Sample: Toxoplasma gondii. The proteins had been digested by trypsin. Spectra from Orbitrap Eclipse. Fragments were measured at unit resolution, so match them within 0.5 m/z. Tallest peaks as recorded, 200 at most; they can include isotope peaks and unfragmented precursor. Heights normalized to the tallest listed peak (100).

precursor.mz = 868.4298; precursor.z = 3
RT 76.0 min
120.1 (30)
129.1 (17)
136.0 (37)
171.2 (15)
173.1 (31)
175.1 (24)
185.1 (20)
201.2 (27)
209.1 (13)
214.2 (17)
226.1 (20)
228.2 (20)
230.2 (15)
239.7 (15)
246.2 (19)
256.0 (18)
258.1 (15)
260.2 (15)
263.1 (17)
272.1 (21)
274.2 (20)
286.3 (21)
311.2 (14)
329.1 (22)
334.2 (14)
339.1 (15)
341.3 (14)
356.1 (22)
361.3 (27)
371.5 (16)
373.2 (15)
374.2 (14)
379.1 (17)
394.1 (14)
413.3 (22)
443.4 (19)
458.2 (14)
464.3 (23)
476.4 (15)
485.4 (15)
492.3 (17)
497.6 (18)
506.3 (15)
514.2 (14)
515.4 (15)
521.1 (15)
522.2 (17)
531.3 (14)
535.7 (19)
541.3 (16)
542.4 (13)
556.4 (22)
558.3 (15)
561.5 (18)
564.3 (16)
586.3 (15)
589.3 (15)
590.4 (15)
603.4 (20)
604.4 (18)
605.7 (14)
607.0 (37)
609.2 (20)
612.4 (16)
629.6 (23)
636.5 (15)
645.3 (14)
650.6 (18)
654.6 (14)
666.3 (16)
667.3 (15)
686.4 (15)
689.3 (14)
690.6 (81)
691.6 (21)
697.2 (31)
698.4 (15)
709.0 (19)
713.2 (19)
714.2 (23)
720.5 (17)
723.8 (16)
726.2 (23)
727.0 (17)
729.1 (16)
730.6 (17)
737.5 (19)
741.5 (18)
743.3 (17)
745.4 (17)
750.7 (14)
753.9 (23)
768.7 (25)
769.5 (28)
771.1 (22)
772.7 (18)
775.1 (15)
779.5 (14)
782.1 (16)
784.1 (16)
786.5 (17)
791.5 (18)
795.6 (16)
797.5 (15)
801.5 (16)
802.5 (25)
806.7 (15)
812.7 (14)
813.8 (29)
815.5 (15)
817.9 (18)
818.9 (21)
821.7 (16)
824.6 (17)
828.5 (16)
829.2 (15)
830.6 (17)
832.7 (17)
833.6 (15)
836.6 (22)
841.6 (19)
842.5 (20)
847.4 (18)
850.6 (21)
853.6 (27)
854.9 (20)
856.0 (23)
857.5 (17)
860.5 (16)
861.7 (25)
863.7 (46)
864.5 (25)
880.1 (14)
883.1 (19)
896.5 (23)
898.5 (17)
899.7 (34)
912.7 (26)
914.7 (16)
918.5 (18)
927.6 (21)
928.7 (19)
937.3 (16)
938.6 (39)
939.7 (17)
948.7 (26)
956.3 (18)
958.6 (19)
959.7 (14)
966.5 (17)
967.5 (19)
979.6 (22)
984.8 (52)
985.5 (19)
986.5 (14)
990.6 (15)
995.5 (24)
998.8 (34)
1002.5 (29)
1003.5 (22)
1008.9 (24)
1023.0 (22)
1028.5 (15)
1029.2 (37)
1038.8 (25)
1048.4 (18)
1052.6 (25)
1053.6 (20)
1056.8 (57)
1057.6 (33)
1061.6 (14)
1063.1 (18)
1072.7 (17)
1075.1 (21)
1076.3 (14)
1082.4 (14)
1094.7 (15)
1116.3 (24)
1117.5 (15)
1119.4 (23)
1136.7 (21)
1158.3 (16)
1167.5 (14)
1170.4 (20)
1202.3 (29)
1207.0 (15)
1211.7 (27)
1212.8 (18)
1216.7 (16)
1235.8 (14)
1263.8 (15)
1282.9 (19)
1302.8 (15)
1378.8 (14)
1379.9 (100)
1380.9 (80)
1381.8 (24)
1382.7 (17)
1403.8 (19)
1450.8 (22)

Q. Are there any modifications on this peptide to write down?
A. No.

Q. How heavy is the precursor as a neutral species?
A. 2602.268 Da, the result of (m/z minus 1.00728) times 3.

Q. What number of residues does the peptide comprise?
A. The peptide has 27 residues.

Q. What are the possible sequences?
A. TGLGYGSGGGATSSAPAGTDLKEFFVR, probability 0.99

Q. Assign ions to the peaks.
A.
120.1: Imm-F
136.0: Imm-Y
175.1: y1
272.1: b3
274.2: y2
329.1: b4
492.3: b5
690.6: y12^2+
697.2: b17^2+ or y5
726.2: y13^2+
769.5: y14^2+
863.7: y16^2+
927.6: y18^2+
938.6: y7
939.7: y7 iso1
956.3: y19^2+
979.6: b12
984.8: y20^2+
1056.8: y22^2+
1211.7: y10
1212.8: y10 iso1
1282.9: y11
1379.9: y12
1380.9: y12 iso1
1450.8: y13

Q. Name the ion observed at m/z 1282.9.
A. What appears at m/z 1282.9 is y11, namely the last 11 residues (AGTDLKEFFVR), charge 1+.

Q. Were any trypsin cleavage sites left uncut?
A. The count is 1, after K22.